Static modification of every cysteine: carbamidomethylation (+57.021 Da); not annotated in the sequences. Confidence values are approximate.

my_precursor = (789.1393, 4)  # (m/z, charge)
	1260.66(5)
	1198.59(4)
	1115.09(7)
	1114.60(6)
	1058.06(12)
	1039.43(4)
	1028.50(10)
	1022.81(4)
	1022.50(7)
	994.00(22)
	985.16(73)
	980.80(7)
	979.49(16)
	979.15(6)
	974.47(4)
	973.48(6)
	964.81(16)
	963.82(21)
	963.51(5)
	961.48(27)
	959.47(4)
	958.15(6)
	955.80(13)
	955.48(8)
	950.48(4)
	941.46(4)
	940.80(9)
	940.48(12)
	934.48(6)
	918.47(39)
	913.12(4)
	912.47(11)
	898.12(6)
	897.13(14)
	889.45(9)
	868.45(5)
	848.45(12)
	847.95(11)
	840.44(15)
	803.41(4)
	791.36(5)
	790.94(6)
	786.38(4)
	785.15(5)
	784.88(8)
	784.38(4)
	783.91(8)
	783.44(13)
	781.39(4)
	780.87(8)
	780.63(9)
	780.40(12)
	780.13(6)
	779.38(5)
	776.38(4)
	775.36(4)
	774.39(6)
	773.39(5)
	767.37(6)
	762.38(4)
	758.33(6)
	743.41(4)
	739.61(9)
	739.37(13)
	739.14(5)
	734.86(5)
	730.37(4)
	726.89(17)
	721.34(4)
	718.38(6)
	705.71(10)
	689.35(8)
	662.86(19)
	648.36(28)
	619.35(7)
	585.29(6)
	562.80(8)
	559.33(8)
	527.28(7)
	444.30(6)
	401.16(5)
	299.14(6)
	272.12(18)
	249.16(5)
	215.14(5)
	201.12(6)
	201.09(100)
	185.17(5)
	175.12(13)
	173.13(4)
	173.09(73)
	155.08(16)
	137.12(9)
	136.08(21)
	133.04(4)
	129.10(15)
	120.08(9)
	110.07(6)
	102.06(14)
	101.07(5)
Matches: {"AEAESM(ox)YQIKYEELQSLAGKHGDDLRR": "99%"}
Mods: oxidation on M6 | Molecular formula: C134H213N39O47S | Monoisotopic mass: 3152.5197 Da | Protein's organism: Homo sapiens | Residues whose order the peaks leave open: A1-E2, Y7-Q8, G19-K20, H21-D23, L25-R26
Marked peaks:
101.07	immonium Q
102.06	immonium E
110.07	immonium H
136.08	immonium Y
173.09	a2
173.13	internal-SL-CO
175.12	y1
201.09	b2
201.12	internal-SL
272.12	b3
401.16	b4
444.30	y3
527.28	y9^2
559.33	y4
562.80	y10^2
619.35	y11^2
662.86	y12^2
705.71	y18^3
718.38	y13-NH3^2
726.89	y13^2
743.41	y19^3
783.44	y14^2
784.88	p-NH3^4
840.44	y21^3
847.95	y15^2
848.45	y15^2 M+1
868.45	y7
889.45	y22^3
912.47	y16^2
918.47	y23^3
961.48	y24^3
985.16	y25^3
994.00	y17^2
1039.43	b9
1058.06	y18^2
1114.60	y19^2

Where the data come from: Origin (species): Homo sapiens. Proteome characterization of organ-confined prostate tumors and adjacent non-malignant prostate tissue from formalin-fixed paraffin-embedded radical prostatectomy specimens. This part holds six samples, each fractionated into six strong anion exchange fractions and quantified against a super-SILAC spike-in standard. Sample details: material: prostate tissue, FFPE radical prostatectomy; extract: whole cell protein extract, FASP digest; method: super-SILAC spike-in, SAX fractionation, Q Exactive. The protease used was trypsin. Fragmentation was carried out by HCD.